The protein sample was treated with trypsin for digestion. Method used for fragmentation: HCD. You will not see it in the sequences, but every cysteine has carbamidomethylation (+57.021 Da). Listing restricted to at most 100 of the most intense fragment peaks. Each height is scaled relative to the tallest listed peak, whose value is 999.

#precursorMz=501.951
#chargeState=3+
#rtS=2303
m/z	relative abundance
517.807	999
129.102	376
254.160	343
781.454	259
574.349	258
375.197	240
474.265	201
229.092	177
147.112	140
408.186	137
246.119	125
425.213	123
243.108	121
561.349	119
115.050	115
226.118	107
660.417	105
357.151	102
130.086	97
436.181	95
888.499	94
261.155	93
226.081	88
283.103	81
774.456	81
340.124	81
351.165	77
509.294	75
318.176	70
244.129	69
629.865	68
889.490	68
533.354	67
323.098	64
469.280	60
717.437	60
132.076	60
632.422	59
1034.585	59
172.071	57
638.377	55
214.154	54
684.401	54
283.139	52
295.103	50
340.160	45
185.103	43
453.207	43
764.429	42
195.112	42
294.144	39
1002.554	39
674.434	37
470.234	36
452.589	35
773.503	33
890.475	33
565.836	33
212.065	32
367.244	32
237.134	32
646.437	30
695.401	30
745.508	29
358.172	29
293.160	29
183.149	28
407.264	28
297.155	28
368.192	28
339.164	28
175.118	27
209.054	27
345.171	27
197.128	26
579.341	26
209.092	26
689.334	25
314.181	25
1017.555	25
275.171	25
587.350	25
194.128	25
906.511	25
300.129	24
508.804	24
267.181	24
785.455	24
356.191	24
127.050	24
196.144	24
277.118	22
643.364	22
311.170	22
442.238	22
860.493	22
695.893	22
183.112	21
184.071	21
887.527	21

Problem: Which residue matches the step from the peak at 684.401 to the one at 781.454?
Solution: Measured gap 97.053 versus residue mass 97.053: a match to proline (P).

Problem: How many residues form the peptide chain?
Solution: Length: 15 residues.

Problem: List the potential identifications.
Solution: GGNQLPRPPIVGGNK (prob. 0.99)

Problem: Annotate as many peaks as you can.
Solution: y1 (147.112); y2 (261.155); y3 (318.176); y4 (375.197); y5 (474.265); y6 (587.350); y7 (684.401); y8 (781.454); y9 2+ (469.280); y10 2+ (517.807); y11 2+ (574.349); y12 2+ (638.377); y13 2+ (695.401); b2 (115.050); b3 (229.092); b4 (357.151); b5 (470.234); y1-H2O (129.102); y1-NH3 (130.086); y2-NH3 (244.129); y4-NH3 (358.172); y8-NH3 (764.429); y10-NH3 2+ (509.294); y11-NH3 2+ (565.836); y12-NH3 2+ (629.865); b3-NH3 (212.065); b4-NH3 (340.124); b5-NH3 (453.207); a5 (442.238); int GN (172.071); int PP (195.112); int NQ (243.108); int PR (254.160); int GNQ (300.129); int NQL (356.191); int LPR (367.244); int PPIV (407.264); int PRPPI (561.349); int PRPPIV (660.417)